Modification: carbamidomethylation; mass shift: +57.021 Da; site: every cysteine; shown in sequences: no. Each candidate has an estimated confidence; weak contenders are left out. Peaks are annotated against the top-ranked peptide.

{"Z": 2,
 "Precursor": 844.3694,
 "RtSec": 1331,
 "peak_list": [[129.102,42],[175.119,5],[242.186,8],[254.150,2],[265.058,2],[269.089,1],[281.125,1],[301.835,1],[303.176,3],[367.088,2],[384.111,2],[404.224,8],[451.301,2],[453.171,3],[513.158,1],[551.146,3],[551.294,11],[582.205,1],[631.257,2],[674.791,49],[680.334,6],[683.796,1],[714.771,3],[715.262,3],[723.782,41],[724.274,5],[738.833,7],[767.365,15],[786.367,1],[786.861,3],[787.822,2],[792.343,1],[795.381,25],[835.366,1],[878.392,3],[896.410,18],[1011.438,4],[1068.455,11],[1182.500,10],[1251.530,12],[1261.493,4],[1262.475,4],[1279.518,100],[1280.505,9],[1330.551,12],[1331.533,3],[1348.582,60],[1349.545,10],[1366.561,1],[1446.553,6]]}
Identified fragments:
* 175.119 = y1+ +R
* 303.176 = y2+ +Q
* 404.224 = y3+ +T
* 551.294 = y4+ +F
* 680.334 = y5+ +E
* 767.365 = y6+ +S
* 896.410 = y7+ +E
* 1011.438 = y8+ +D
* 1068.455 = y9+ +G
* 1182.500 = y10+ +N
* 1446.553 = y12+ +PS(ph)
* 723.782 = y12++
* 787.822 = y13++ +K
* 242.186 = b2+ +LK
* 878.392 = y7-H2O+
* 1251.530 = y11-H3PO4+
* 1348.582 = y12-H3PO4+
* 674.791 = y12-H3PO4++
* 714.771 = y12-H2O++
* 715.262 = y12-NH3++
* 738.833 = y13-H3PO4++
* 795.381 = prec-H3PO4++
* 835.366 = prec-H2O++
* 265.058 = internal PS(ph)
* 551.146 = internal PS(ph)NGD
Peptide: LKPS(ph)NGDESEFTQR, 99%
Formula: C67H107N20O29P; Error: -0.5 ppm; Source protein: UTP--glucose-1-phosphate uridylyltransferase (SMACR_04810, A0A8S8ZWD4); Position in protein: 13-26; Taxon: Sordaria macrospora; Precursor neutral mass: 1686.724 Da

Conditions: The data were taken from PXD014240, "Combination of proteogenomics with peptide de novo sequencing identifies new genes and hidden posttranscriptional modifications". Material from Sordaria macrospora was analysed. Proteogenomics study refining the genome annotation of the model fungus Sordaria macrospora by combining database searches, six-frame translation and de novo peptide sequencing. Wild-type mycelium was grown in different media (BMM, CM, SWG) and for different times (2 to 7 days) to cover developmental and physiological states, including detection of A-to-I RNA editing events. Recorded for this sample: strain: R19027 (wild type); genotype: wild type; genome: PRJNA391581; material: mycelium; time: 7 days; medium: BMM liquid medium; method: trypsin digestion, pH 8. Cleaved with trypsin.